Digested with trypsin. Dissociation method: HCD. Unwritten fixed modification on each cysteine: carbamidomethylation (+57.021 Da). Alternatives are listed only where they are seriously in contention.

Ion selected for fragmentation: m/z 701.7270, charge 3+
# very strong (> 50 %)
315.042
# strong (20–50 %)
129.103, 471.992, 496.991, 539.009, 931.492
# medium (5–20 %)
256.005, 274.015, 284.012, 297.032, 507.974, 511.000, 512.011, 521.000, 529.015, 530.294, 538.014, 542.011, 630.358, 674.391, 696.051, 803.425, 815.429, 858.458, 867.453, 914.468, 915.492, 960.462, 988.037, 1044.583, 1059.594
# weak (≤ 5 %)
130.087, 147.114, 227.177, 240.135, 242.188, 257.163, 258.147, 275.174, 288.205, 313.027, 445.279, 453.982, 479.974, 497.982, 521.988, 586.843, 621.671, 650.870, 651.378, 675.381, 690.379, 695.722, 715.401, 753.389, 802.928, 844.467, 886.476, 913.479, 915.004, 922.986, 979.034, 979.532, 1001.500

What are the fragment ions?
129.10: y1-H2O, 931.49: b8, 696.05: precursor-NH3^3, 803.43: y7, 988.04: y17^2, 1044.58: b9, 674.39: y6, 867.45: y15^2, 914.47: b8-NH3, 530.29: y9^2, 858.46: b15^2, 630.36: y11^2, 1059.59: y9, 242.19: b2, 915.00: b16^2, 258.15: y2-NH3, 445.28: y4, 147.11: y1, 275.17: y2, 979.53: y17-NH3^2, 844.47: b7, 695.72: precursor-H2O^3, 802.93: y14^2, 586.84: b10^2, 913.48: b8-H2O, 715.40: b12^2, 922.99: y16-NH3^2, 257.16: y2-H2O, 130.09: y1-NH3, 753.39: y13^2, 979.03: b17^2, 650.87: b11^2

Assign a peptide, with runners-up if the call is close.
  KLKEVMDSLKQETQGLQK - high, 99%

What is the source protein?
Structural maintenance of chromosomes protein 4 (SMC4, Q9NTJ3), residues 459 to 476.

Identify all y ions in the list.
y1, y2, y4, y6, y7, y9, y11, y13, y14, y15 and y17.

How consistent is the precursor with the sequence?
Calculated m/z: 701.7208; error: +8.9 ppm.

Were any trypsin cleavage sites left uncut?
The missed-cleavage count is 3, with no cut after K1, K3 and K10.